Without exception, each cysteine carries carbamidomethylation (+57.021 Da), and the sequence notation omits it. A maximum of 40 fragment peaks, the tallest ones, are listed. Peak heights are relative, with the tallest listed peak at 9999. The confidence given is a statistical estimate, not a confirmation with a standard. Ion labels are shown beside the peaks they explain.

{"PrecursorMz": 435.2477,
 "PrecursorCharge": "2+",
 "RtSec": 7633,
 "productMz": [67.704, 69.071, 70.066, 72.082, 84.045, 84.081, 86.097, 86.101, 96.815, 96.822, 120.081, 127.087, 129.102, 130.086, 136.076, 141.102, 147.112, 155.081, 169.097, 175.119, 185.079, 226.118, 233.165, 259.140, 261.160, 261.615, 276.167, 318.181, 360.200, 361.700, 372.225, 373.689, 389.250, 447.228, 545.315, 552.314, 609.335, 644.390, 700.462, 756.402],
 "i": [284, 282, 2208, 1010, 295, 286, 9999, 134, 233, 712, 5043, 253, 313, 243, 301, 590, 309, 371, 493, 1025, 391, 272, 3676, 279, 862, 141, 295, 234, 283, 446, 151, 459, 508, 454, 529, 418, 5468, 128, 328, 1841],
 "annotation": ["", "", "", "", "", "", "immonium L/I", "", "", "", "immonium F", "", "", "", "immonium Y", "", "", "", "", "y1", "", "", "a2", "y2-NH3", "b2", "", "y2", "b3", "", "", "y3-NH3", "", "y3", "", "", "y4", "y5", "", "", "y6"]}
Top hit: IFGYLTR
Assignment confidence: firm, 99%
Chemical formula: C42H64N10O10
Theoretical neutral mass: 868.4807 Da
Precursor error: +0.2 ppm
Explained intensity: 72%
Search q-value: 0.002
Termini: one end was not made by the enzyme

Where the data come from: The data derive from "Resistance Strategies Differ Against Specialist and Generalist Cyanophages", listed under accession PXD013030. Sample conditions: organism: Synechococcus; treatment: uninfected. The proteins had been digested by trypsin. MS2 spectra: HCD, acquired on Q Exactive.